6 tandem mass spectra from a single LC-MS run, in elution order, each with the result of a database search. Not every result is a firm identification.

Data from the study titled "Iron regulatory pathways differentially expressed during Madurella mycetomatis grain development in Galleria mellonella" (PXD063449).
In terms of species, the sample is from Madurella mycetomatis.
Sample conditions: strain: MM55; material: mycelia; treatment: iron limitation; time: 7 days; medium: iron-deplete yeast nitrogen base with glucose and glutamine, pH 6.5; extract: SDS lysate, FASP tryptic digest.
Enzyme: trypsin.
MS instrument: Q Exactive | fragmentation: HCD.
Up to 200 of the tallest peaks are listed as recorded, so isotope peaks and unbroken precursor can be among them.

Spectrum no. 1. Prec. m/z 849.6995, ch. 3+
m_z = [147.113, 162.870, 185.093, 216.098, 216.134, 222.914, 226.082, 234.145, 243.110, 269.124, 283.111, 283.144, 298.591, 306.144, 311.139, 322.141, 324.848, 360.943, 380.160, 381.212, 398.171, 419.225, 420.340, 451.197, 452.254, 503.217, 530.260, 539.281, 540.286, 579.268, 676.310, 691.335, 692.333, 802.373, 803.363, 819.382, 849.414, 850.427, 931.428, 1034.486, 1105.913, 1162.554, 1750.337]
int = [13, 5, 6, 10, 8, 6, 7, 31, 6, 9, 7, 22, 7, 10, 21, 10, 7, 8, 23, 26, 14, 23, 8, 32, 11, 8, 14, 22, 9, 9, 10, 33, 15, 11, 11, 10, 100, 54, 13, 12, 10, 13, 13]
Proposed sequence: TGYGAQGGEDGGGFMGASQQGSQGGASK - very likely, 90%
Mods: none | Calculated monoisotopic mass: 2546.0728 Da | Source protein: Replication factor A protein 2 (MMYC01_205912, A0A175W2E2) | Observed mass: 2546.077 Da | Residues whose order the peaks leave open: T1-Y3, G4-M15, G16-A17, S18-Q20, G21-Q23, G24-A26
What each peak is: 147.113 y(1), 234.145 y(2), 419.225 y(5), 691.335 y(8), 1034.486 y(11), 1162.554 y(13), 322.141 b(3), 216.134 y(2)-H2O, 530.260 y(6)-NH3, 802.373 y(9)-NH3, 216.098 int. GAS, 243.110 int. QGG, 692.333 y(8) M+1

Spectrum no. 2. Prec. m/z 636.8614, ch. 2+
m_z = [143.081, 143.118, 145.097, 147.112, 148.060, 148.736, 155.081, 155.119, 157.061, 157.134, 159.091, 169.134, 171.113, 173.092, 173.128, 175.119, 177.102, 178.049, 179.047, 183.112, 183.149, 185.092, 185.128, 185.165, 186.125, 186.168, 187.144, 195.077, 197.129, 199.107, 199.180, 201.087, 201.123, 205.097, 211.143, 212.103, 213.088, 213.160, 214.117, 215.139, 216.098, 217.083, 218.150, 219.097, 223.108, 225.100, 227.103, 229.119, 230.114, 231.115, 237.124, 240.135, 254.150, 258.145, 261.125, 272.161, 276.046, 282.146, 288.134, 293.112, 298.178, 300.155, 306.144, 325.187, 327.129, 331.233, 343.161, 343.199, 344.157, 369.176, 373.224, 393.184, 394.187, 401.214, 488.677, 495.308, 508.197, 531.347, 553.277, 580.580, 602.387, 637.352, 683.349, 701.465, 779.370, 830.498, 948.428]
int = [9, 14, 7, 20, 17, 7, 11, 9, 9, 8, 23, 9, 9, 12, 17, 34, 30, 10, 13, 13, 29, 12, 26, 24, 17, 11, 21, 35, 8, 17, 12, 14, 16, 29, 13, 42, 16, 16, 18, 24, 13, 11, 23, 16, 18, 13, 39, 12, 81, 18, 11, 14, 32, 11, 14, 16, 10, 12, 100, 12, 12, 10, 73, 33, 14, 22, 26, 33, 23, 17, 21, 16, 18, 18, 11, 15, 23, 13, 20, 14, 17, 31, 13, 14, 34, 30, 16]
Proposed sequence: TQNVEVASLLAK - near certain, 99%
Mods: none | Calculated monoisotopic mass: 1271.7085 Da | Source protein: Bud site selection protein 7 (MMYC01_204900, A0A175W4B1) | Observed mass: 1271.708 Da | Residues whose order the peaks leave open: T1-Q2, S8-L9
What each peak is: 147.112 y(1), 218.150 y(2), 331.233 y(3), 531.347 y(5), 602.387 y(6), 701.465 y(7), 830.498 y(8), 230.114 b(2), 344.157 b(3), 201.123 y(2)-NH3, 212.103 b(2)-H2O, 213.088 b(2)-NH3, 327.129 b(3)-NH3, 231.115 b(2) M+1

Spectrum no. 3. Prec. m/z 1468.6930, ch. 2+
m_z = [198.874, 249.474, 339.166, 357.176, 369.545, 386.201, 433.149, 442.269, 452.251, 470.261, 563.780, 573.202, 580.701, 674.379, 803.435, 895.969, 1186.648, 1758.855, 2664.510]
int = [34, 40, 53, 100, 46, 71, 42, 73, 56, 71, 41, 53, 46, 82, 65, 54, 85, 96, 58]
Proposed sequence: TPSAIYC(cam)SGQIPC(cam)DAEGNLVEGTIQQK - toss-up, 60%
Observed mass: 2935.371 Da
What each peak is: 674.379 y(6), 803.435 y(7), 1186.648 y(11), 1758.855 y(16), 357.176 b(4), 470.261 b(5), 386.201 y(3)-NH3, 339.166 b(4)-H2O, 452.251 b(5)-H2O, 442.269 a(5), 433.149 int. C(cam)SGQ, 573.202 int. PC(cam)DAE

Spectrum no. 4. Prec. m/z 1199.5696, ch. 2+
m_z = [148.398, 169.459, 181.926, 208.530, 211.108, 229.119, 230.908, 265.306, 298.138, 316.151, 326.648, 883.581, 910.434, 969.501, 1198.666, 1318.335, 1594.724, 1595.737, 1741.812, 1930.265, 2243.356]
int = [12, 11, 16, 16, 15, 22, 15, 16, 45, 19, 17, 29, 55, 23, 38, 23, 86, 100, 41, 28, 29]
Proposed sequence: EVLDSIFPEEITDISENEYR - toss-up, 60%
Observed mass: 2397.125 Da
What each peak is: 910.434 y(7), 1594.724 y(13), 1741.812 y(14), 229.119 b(2), 211.108 b(2)-H2O, 298.138 int. LDS-H2O, 316.151 int. LDS, 1595.737 y(13) M+1

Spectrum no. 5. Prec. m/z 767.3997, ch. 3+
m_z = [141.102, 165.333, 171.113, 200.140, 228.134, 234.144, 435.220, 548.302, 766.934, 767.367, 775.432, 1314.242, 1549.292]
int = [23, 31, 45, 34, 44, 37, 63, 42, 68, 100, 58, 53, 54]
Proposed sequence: GLVEENGEVISGDLLNLINSSK - toss-up, 60%
Observed mass: 2299.177 Da
What each peak is: 234.144 y(2), 435.220 y(4), 548.302 y(5), 775.432 y(7), 171.113 b(2), 200.140 int. LN-CO, 228.134 int. LN

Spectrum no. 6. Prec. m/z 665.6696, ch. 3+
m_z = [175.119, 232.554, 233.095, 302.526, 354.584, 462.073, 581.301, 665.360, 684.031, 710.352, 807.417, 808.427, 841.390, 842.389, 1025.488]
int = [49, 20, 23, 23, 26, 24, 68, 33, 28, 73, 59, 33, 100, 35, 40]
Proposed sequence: KTAYETLYALMETAFSR - very likely, 90%
Mods: none | Calculated monoisotopic mass: 1993.9819 Da | Source protein: Cullin-associated NEDD8-dissociated protein 1, C-terminal part (MMYC01_205763, A0A175W2L0) | Observed mass: 1993.987 Da | Residues whose order the peaks leave open: K1-L7, Y8-L10, T13-S16
What each peak is: 175.119 y(1), 581.301 y(5), 710.352 y(6), 841.390 y(7), 807.417 b(7), 808.427 b(7) M+1, 842.389 y(7) M+1